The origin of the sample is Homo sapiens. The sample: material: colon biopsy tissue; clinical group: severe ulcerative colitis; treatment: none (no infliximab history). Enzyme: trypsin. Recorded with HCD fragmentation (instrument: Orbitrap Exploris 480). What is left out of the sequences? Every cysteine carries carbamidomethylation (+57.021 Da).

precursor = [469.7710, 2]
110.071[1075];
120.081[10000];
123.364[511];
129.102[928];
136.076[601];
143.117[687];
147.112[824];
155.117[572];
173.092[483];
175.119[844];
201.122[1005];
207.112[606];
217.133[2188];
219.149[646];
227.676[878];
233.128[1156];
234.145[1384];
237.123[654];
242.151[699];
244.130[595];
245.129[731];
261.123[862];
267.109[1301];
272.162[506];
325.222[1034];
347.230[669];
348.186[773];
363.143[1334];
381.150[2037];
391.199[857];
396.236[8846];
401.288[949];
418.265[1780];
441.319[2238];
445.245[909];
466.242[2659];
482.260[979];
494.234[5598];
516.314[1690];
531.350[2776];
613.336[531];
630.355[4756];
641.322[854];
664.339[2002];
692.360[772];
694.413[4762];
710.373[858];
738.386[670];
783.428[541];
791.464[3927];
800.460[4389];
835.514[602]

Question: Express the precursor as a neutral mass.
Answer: First m/z − 1.00728, then × 2: 937.527 Da.

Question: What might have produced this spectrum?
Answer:
* FPYLALSK (near certain)

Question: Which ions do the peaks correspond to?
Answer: imm(F) = 120.081 | y1-H2O = 129.102 | imm(Y) = 136.076 | y1 = 147.112 | y4-NH3++ = 201.122 | a2 = 217.133 | int. PY-CO = 233.128 | y2 = 234.145 | b2 = 245.129 | int. PY = 261.123 | int. ALS = 272.162 | y3 = 347.230 | y7++ = 396.236 | y4 = 418.265 | int. PYLA = 445.245 | y5 = 531.350 | y6 = 694.413 | y7 = 791.464
Looks chimeric with: HENIIGINDIIR, charge 3, m/z 469.60; its peaks: y1 = 175.119 | b2 = 267.109 | b3 = 381.150 | y3 = 401.288 | b4 = 494.234 | y4 = 516.314 | y5 = 630.355 | b6 = 664.339 | y7 = 800.460